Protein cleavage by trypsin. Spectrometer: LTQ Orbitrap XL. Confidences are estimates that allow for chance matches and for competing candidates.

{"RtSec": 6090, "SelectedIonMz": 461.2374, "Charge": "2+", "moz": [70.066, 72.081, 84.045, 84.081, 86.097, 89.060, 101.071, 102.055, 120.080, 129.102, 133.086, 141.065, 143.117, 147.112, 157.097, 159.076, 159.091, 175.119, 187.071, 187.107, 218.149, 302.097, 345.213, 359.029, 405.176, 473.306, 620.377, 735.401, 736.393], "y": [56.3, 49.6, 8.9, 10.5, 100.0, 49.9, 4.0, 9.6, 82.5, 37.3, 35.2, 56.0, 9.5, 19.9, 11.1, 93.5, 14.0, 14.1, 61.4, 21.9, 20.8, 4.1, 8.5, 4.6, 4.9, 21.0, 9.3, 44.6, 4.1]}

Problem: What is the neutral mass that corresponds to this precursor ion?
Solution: The m/z less the proton mass (1.00728), all multiplied by 2, is 920.460 Da.

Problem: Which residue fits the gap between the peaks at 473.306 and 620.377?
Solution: The interval measures 147.071 and matches phenylalanine (F), residue mass 147.068.

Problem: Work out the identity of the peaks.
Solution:
y1 +K 147.112
y2 +A 218.149
y5 +AAL 473.306
y6 +F 620.377
y7 +D 735.401
b2 +GE 187.071
b3 +D 302.097
y1-H2O 129.102
a2 159.076
int. DFAA 405.176
E-H2O immonium 84.045
K-NH3 immonium 84.081
L/I immonium 86.097
E immonium 102.055
F immonium 120.080

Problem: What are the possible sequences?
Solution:
1. GEDFAALAK | 99%

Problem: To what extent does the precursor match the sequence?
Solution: With a calculated m/z of 461.2374, the error comes to -0.1 ppm.

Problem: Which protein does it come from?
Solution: Periplasmic chaperone PpiD (PP_2304, Q88KI6), residues 297 to 305.